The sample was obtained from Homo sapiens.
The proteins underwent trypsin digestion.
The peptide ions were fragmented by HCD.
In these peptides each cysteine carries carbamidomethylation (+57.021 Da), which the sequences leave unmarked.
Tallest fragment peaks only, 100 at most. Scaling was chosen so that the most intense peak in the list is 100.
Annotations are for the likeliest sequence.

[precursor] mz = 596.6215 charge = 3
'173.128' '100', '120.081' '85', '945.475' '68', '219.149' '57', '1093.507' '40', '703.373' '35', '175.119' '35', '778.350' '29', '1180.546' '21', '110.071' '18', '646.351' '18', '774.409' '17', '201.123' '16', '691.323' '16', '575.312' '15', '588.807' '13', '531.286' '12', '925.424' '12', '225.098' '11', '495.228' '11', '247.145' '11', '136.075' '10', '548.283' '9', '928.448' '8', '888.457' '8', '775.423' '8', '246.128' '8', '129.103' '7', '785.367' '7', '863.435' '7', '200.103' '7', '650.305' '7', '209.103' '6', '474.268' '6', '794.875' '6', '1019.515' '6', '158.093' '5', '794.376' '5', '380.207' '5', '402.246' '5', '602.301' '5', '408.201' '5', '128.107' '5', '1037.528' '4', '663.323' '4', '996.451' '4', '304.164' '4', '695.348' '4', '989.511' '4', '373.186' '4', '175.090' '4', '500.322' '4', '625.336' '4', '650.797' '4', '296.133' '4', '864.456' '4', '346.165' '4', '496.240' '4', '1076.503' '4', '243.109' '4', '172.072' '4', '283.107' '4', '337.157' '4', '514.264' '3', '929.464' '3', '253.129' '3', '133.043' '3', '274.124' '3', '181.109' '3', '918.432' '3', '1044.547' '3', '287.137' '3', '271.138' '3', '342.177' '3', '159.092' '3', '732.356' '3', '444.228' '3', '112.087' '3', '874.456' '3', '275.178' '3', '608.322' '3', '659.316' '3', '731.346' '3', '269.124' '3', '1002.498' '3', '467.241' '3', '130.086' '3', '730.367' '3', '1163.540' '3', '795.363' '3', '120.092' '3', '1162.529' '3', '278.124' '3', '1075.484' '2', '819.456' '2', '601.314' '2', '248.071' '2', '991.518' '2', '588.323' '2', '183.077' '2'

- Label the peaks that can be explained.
  110.071 H immonium | 112.087 R-NH3 immonium | 120.081 F immonium | 133.043 C(cam) immonium | 158.093 y1-NH3 | 173.128 a2 | 175.119 y1 | 181.109 int(AH-CO) | 200.103 int(AQ) | 201.123 b2 | 209.103 int(AH) | 225.098 int(HS) | 248.071 int(SC) | 271.138 int(AQA) | 278.124 int(AHS-H2O) | 296.133 int(AHS) | 337.157 y5-H2O++ | 346.165 y5++ | 402.246 y3 | 408.201 int(AQAH) | 514.264 y4-NH3 | 531.286 y4 | 608.322 b6 | 650.305 y11-H2O++ | 650.797 y11-NH3++ | 659.316 y11++ | 691.323 y5 | 695.348 b7 | 778.350 y6 | 785.367 y14-H2O++ | 794.376 y14++ | 794.875 y14++ iso1 | 863.435 b9 | 925.424 y7 | 996.451 y8 | 1075.484 y9-H2O | 1076.503 y9-NH3 | 1093.507 y9 | 1162.529 y10-H2O | 1163.540 y10-H2O iso1 | 1180.546 y10

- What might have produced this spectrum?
  SIAQAHSPAFSCEQVR, high, 99%

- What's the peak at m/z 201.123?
  That's b2 at m/z 201.123, in other words the first 2 residues (SI), charge 1+.